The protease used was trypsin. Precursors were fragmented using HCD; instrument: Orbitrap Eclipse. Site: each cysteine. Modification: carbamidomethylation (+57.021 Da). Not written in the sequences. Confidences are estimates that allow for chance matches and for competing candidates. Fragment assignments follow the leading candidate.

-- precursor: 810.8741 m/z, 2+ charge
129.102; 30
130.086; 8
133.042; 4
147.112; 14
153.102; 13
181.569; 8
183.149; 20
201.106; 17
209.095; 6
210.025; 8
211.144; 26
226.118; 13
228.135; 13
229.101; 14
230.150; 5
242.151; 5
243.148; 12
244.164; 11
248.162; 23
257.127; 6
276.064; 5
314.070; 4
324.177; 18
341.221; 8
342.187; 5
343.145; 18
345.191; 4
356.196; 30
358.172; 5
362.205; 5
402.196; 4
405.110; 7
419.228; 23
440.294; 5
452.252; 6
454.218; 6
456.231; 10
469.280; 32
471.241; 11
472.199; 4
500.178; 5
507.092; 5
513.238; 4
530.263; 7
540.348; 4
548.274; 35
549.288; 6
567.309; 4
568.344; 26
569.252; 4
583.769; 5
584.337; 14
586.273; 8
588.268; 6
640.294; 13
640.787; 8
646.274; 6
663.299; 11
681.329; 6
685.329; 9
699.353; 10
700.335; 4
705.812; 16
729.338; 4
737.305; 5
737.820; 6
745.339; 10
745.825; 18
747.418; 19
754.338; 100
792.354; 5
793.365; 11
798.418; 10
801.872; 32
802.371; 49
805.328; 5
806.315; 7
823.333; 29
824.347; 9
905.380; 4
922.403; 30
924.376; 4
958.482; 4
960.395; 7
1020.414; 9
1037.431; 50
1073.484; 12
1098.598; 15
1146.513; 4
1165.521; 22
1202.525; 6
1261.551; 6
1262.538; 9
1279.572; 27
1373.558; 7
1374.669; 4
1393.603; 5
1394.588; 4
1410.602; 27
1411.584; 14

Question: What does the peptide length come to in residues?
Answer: The peptide is 14 residues long.

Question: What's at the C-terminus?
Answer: That is lysine (K).

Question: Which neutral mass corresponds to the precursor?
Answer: Neutral mass: 1619.734 Da; formula: (m/z − 1.00728) × 2.

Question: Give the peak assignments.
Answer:
y13++: 754.34
y9: 1037.43
p-NH3++: 802.37
y5: 548.27
p-H2O++: 801.87
y8: 922.40
y1-H2O: 129.10
y7: 823.33
y12: 1410.60
y11: 1279.57
b2: 211.14
y4: 419.23
y2: 248.16
y10: 1165.52
a2: 183.15
b3-H2O: 324.18
int. PMN: 343.15
y13-NH3++: 745.83
int. PM-CO: 201.11
y12++: 705.81
int. PM: 229.10
b5: 584.34
y1: 147.11
y11++: 640.29
b9: 1073.48
int. NK: 243.15
int. PMNK: 471.24
y6: 663.30
y13-H2O++: 745.34
b6: 699.35
b4: 456.23
b7: 798.42
y11-NH3: 1262.54
y9-NH3: 1020.41
int. PMNKD: 586.27
y1-NH3: 130.09
int. CDE: 405.11
y7-NH3: 806.32
y5-H2O: 530.26
b10: 1202.53
b6-H2O: 681.33
b13++: 737.82
y11-H2O: 1261.55
y6-NH3: 646.27
b3: 342.19
int. CD: 276.06
y2-H2O: 230.15
y12-NH3: 1393.60
int. NKD: 358.17
y3: 362.21
y7-H2O: 805.33
y8-NH3: 905.38
b5-NH3: 567.31
y4-NH3: 402.20

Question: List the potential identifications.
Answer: LPMNKDVCDEGNTK [firm]

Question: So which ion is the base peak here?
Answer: m/z 754.338 represents y13++, namely the last 13 residues (PMNKDVCDEGNTK), charge 2+.